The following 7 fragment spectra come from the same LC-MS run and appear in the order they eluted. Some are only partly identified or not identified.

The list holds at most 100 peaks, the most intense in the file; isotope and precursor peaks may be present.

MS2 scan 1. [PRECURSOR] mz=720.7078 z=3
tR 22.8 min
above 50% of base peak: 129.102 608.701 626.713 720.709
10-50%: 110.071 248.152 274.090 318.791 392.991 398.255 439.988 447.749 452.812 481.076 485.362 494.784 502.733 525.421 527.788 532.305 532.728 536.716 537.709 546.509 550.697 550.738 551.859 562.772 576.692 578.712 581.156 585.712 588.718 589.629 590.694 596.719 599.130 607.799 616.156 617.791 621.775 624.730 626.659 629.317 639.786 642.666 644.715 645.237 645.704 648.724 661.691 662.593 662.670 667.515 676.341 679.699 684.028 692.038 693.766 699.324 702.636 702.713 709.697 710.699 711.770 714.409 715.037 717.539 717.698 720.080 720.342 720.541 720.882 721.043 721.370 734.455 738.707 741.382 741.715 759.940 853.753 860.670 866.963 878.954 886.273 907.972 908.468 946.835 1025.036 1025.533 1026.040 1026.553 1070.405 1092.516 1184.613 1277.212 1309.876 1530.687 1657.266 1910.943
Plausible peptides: unassigned
Measured neutral mass: 2159.102 Da

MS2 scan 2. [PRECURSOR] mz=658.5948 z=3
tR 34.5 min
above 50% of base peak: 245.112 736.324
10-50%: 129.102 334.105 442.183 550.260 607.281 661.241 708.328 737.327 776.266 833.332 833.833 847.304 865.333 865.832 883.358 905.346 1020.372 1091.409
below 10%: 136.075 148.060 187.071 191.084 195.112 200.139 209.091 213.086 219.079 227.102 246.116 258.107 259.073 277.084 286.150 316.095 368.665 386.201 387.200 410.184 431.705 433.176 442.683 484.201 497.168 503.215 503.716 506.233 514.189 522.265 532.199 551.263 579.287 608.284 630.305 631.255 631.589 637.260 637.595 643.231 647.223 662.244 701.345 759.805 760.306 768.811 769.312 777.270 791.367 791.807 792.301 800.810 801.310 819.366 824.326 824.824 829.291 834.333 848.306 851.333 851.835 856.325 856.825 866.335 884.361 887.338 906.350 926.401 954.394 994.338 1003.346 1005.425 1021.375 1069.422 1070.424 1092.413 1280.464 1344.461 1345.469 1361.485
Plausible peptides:
1. EPEPEEEEDAAAETAQND (confidence 30%)
2. something unlisted (confidence 70%)
Measured neutral mass: 1972.763 Da
Fragment annotation:
1005.425: y10
227.102: b2
209.091: b2-H2O

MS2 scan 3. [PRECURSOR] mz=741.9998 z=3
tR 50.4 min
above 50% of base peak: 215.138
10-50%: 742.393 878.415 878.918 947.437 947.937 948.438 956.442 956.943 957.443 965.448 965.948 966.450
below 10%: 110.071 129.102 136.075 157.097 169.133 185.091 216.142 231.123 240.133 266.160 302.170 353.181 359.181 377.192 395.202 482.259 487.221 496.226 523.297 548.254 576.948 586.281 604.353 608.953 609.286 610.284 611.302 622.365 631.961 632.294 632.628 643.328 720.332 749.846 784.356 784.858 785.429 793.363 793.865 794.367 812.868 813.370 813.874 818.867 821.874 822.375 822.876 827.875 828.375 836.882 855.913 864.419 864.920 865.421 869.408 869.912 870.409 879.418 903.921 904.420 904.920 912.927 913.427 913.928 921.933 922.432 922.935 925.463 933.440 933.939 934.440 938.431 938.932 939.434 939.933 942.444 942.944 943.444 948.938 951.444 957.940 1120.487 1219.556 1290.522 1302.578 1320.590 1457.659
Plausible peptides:
1. SPTSSSRNWTEDMEGGISSPV (confidence 90%)
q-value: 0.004
Protein: Nuclear factor 1 C-type (NFIC, P08651)
Species: Homo sapiens
Measured neutral mass: 2222.978 Da
Fragment annotation:
215.138: y2
302.170: y3
1120.487: y11
185.091: b2
157.097: a2
216.142: y2 iso1

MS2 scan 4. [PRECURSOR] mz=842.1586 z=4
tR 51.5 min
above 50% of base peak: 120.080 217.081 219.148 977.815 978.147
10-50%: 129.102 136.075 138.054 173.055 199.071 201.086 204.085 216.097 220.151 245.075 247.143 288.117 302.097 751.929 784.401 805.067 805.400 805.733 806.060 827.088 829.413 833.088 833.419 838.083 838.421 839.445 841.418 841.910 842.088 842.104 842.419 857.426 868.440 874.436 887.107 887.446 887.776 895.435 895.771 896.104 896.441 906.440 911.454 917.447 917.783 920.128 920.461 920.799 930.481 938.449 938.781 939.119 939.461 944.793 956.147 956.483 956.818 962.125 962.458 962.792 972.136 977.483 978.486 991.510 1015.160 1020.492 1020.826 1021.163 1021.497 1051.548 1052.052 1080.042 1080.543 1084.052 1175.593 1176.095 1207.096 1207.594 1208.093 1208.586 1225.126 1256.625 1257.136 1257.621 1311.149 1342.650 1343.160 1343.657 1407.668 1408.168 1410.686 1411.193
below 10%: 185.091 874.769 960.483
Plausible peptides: none found
Measured neutral mass: 3364.605 Da

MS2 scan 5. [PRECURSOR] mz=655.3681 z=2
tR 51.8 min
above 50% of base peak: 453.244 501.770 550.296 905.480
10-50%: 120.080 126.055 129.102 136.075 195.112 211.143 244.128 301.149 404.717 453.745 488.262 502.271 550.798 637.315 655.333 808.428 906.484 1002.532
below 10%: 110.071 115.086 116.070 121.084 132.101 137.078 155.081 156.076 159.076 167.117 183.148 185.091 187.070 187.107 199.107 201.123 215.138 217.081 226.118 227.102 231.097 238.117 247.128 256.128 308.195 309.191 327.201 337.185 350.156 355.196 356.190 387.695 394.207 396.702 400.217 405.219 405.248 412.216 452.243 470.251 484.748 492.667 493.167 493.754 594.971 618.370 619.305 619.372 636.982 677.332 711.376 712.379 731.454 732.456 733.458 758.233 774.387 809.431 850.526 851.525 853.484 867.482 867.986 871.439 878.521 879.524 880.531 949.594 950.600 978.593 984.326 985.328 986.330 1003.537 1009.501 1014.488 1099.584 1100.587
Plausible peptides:
1. PLPPPPPPRGGDL (confidence 95%)
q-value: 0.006
Protein: Heterogeneous nuclear ribonucleoprotein K (HNRNPK, P61978)
Species: Homo sapiens
Measured neutral mass: 1308.722 Da
Fragment annotation:
132.101: y1
247.128: y2
711.376: y7
356.190: y7 2+
808.428: y8
404.717: y8 2+
905.480: y9
453.244: y9 2+
1002.532: y10
501.770: y10 2+
1099.584: y11
550.296: y11 2+
211.143: b2
308.195: b3
405.248: b4
183.148: a2
167.117: int. PP-CO
195.112: int. PP
405.219: y8 2+ iso1
453.745: y9 2+ iso1
502.271: y10 2+ iso1
550.798: y11 2+ iso1
712.379: y7 iso1
809.431: y8 iso1
906.484: y9 iso1
1003.537: y10 iso1
1100.587: y11 iso1

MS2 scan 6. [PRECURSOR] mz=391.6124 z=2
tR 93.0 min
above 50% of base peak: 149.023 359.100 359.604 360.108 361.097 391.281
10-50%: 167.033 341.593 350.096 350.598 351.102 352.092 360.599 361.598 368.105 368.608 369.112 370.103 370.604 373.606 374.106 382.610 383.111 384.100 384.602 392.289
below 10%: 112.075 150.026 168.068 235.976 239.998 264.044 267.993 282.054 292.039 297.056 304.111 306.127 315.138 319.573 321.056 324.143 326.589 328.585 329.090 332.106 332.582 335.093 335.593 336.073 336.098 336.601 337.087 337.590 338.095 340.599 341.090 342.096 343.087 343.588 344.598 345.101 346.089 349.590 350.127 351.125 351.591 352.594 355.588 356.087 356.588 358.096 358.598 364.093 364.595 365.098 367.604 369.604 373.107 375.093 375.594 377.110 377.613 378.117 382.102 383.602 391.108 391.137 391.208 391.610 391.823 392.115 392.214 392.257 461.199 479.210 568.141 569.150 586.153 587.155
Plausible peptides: no confident match
Measured neutral mass: 781.210 Da

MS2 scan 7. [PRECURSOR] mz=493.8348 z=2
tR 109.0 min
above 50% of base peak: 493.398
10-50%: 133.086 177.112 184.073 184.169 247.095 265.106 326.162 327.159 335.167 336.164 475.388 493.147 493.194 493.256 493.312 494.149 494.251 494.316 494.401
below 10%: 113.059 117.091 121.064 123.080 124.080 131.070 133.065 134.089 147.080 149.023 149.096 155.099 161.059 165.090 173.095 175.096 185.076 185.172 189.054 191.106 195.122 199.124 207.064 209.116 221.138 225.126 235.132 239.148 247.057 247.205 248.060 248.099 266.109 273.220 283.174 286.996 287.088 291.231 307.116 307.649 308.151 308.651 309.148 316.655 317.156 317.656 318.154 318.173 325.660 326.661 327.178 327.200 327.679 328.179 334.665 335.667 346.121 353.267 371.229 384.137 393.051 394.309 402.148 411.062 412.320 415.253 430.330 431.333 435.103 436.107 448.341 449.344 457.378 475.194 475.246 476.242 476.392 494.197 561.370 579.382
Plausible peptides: unknown
Measured neutral mass: 985.655 Da

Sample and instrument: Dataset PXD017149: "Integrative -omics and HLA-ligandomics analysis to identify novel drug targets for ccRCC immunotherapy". This sample is of Homo sapiens origin. HLA ligandomics of clear cell renal cell carcinoma tumors, paired non-tumor kidney tissue and benign tissues was used to find tumor-exclusive HLA-presented peptides. These were intersected with ccRCC-enriched pathway genes from transcriptomics to propose immunotherapy targets. Conditions of this sample: material: tumor tissue; clinical group: clear cell renal cell carcinoma; extract: HLA class II peptides (Tü39 and L243 immunoprecipitation). These are peptides measured without any protease digest. Fragmentation was carried out by HCD, with LTQ Orbitrap as the instrument.